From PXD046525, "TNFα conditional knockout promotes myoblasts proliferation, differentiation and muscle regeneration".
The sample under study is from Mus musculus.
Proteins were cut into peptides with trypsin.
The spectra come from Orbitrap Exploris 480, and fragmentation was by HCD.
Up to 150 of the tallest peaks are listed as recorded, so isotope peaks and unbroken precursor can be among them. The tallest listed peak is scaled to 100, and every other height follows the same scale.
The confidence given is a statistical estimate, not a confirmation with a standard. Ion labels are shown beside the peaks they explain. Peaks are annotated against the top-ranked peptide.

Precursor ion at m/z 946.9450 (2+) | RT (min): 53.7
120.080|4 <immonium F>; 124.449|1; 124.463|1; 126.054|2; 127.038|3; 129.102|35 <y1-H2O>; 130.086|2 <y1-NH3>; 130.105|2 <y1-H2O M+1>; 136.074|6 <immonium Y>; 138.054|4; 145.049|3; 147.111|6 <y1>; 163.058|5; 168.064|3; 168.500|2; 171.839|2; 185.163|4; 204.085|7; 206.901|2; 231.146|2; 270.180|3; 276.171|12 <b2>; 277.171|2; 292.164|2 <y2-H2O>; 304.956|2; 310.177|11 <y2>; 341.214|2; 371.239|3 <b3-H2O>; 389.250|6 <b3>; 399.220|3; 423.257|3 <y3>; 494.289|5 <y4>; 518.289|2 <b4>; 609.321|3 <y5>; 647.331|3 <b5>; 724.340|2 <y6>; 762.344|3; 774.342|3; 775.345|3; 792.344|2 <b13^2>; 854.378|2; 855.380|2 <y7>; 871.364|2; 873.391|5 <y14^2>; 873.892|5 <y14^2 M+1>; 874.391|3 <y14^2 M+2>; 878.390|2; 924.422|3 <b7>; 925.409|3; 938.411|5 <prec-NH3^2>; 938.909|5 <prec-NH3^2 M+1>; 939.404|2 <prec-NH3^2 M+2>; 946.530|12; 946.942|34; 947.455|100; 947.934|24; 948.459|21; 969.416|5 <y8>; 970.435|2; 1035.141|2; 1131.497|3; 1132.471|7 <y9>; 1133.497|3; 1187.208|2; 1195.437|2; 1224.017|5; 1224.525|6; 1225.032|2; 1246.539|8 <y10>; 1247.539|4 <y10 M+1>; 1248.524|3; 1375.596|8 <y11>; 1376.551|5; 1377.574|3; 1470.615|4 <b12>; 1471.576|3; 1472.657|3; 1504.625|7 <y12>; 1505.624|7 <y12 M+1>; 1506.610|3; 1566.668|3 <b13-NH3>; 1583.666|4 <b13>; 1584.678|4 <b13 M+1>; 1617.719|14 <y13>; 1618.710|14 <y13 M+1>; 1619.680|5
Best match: FKLEENYNMN[Deamidated]DALYK [98%]
Molecular formula: C85H125N19O28S | Calculated mass: 1891.8662 Da | Share of listed intensity explained: 42% | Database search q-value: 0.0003 | Residues the ladder does not order: none